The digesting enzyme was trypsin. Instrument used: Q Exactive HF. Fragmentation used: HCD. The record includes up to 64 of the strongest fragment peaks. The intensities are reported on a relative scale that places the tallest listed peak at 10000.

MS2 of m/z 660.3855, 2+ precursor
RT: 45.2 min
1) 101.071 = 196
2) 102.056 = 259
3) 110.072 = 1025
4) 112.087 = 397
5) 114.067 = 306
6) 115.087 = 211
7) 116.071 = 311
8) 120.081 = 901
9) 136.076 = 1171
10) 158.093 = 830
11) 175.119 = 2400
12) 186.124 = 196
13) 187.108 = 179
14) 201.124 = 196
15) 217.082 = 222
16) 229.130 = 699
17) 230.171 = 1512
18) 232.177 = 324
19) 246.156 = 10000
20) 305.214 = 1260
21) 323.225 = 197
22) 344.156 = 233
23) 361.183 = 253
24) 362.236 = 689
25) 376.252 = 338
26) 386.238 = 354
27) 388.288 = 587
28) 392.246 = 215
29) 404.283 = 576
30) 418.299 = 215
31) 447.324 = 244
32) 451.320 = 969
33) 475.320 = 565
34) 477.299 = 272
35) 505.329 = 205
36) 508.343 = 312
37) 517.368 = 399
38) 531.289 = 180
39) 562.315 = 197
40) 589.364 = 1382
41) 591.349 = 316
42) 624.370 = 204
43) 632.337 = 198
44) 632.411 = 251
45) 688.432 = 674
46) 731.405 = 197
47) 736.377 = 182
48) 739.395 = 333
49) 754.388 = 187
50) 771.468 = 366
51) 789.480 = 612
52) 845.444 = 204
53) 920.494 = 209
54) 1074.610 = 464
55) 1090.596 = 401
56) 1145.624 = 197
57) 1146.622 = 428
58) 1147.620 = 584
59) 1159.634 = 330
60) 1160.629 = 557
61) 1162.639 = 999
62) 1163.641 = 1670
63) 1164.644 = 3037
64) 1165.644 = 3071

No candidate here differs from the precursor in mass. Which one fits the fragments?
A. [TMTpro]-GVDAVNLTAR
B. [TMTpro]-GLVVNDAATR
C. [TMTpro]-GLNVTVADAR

C. b and y ions matched: 4 for A, 4 for B and 13 for C.

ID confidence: very strong
Fragment ions: 112.087 is immonium R-NH3, 158.093 is y1-NH3, 175.119 is y1, 201.124 is internal-VT, 229.130 is y2-NH3, 246.156 is y2, 305.214 is cleaved tag, 344.156 is y3-NH3, 361.183 is y3, 362.236 is b1, 447.324 is a2, 475.320 is b2, 531.289 is y5, 589.364 is b3, 632.337 is y6, 688.432 is b4, 731.405 is y7, 771.468 is b5-H2O, 789.480 is b5, 845.444 is y8, 1074.610 is b8